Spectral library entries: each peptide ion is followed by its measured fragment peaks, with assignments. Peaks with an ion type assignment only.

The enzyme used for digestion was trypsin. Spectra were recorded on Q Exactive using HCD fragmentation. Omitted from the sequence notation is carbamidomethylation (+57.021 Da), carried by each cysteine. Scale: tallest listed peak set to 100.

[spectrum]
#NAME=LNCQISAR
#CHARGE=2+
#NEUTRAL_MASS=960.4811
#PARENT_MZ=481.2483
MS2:
86.097 | 100.0 Imm-L/I
734.361 | 41.6 y6+
333.188 | 28.5 y3+
446.272 | 20.8 y4+
175.119 | 19.9 y1+
574.331 | 18.6 y5+
228.134 | 17.5 b2+
848.405 | 11.8 y7+
211.107 | 10.1 b2-NH3+
133.043 | 7.6 Imm-C(cam)
367.685 | 6.7 y6++
101.071 | 6.3 Imm-Q
131.082 | 5.9 int. SA-CO
388.164 | 5.9 b3+
424.705 | 5.7 y7++
84.045 | 5.7 Imm-Q-NH3
200.139 | 5.5 a2+
159.077 | 5.4 int. SA
Est. probability: 0.99

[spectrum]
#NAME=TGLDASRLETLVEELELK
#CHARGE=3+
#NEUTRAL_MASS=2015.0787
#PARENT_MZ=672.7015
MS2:
872.970 | 100.0 y15++
760.409 | 44.3 y6+
859.477 | 41.4 y7+
815.457 | 41.1 y14++
929.512 | 36.0 y16++
958.023 | 34.8 y17++
159.077 | 29.3 b2+
260.197 | 22.6 y2+
779.939 | 19.9 y13++
1044.532 | 19.0 b10+
631.366 | 16.3 y5+
1157.618 | 13.2 b11+
943.485 | 11.2 b9+
513.764 | 11.1 b10-H2O++
502.324 | 11.0 y4+
272.161 | 10.7 b3+
1026.522 | 10.6 b10-H2O+
147.113 | 10.6 y1+
1073.610 | 10.3 y9+
387.188 | 10.1 b4+
522.771 | 9.8 b10++
972.561 | 9.1 y8+
229.118 | 8.9 int. LD
863.963 | 7.9 y15-H2O++
472.247 | 7.5 b9++
389.240 | 7.1 y3+
243.134 | 6.0 int. LE
201.123 | 5.6 int. LD-CO
742.399 | 5.5 y6-H2O+
215.139 | 5.1 int. TL
187.144 | 5.0 int. TL-CO
371.231 | 4.8 y3-H2O+
814.439 | 4.6 b8+
570.307 | 4.4 b11-H2O++
372.176 | 4.3 int. EEL
Est. probability: 0.99

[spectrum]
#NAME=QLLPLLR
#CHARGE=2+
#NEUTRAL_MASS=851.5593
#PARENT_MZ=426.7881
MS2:
86.097 | 100.0 Imm-L/I
498.340 | 54.4 y4+
417.782 | 39.3 precursor-H2O++
249.674 | 29.3 y4++
70.066 | 22.5 Imm-P
611.424 | 21.0 y5+
224.139 | 17.3 b2-H2O+
214.155 | 11.7 a2+
101.071 | 11.6 a1+
175.119 | 10.5 y1+
242.150 | 7.1 b2+
337.223 | 6.0 b3-H2O+
401.286 | 4.8 y3+
183.149 | 4.6 int. LP-CO
211.144 | 3.9 int. LP
288.202 | 3.7 y2+
355.235 | 3.6 b3+
Est. probability: 0.99

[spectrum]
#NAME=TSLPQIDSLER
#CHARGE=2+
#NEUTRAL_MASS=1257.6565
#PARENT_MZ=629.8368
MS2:
479.254 | 100.0 y8++
957.500 | 65.4 y8+
732.388 | 20.1 y6+
284.161 | 19.8 b3-H2O+
226.119 | 16.5 int. PQ
189.087 | 12.8 b2+
535.796 | 12.0 y9++
619.304 | 11.9 y5+
860.446 | 9.2 y7+
470.740 | 9.1 y8-NH3++
504.278 | 8.6 y4+
171.077 | 6.0 b2-H2O+
175.119 | 5.9 y1+
339.202 | 4.3 int. LPQ
161.092 | 3.8 a2+
421.722 | 2.7 y7-H2O++
198.123 | 2.5 int. PQ-CO
454.232 | 2.3 int. PQID
843.427 | 2.1 y7-NH3+
242.149 | 1.8 int. QI
1070.583 | 1.6 y9+
101.071 | 1.6 Imm-Q
302.171 | 1.4 b3+
940.480 | 1.3 y8-NH3+
Est. probability: 0.99

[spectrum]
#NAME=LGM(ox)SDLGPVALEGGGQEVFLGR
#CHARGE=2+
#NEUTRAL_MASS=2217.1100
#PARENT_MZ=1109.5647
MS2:
1585.836 | 100.0 y16+
1528.812 | 77.5 y15+
1019.527 | 68.4 y10+
1332.691 | 67.9 y13+
1261.654 | 59.9 y12+
1148.570 | 58.5 y11+
492.293 | 43.3 y4+
232.140 | 35.2 y2+
520.207 | 31.7 b5+
690.312 | 24.0 b7+
502.196 | 21.8 b5-H2O+
633.292 | 21.2 b6+
345.224 | 20.4 y3+
1698.917 | 19.5 y17+
886.434 | 18.4 b9+
962.504 | 18.1 y9+
957.471 | 16.6 b10+
615.281 | 16.1 b6-H2O+
672.301 | 15.5 b7-H2O+
1077.564 | 15.0 precursor-CH4SO++
605.296 | 13.7 a6+
591.361 | 12.4 y5+
569.292 | 12.4 b6-CH4SO+
1070.556 | 11.4 b11+
175.119 | 10.9 y1+
626.315 | 10.3 b7-CH4SO+
939.461 | 9.8 b10-H2O+
905.485 | 9.6 y8+
720.405 | 9.6 y6+
1100.559 | 9.3 precursor-H2O++
1199.600 | 9.0 b12+
Est. probability: 0.99

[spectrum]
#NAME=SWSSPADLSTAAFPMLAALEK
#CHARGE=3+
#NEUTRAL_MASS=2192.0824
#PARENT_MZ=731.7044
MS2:
872.491 | 100.0 y8+
274.119 | 42.4 b2+
246.124 | 35.4 a2+
436.749 | 32.8 y8++
1019.559 | 29.2 y9+
1090.597 | 21.9 y10+
284.124 | 14.9 int. PAD
644.398 | 13.9 y6+
531.315 | 11.4 y5+
775.439 | 11.2 y7+
460.277 | 9.4 y4+
1161.635 | 8.6 y11+
510.284 | 8.2 y9++
397.209 | 7.6 int. PADL
229.100 | 7.3 int. PM
430.172 | 7.0 b4-H2O+
597.345 | 6.8 int. PMLAAL
1262.683 | 5.7 y12+
201.105 | 5.5 int. PM-CO
1349.711 | 5.4 y13+
1156.524 | 5.3 b12-H2O+
342.184 | 5.0 int. PML
389.239 | 4.6 y3+
1174.538 | 4.6 b12+
159.092 | 4.3 Imm-W
826.367 | 4.1 b8-H2O+
361.150 | 4.0 b3+
Est. probability: 0.99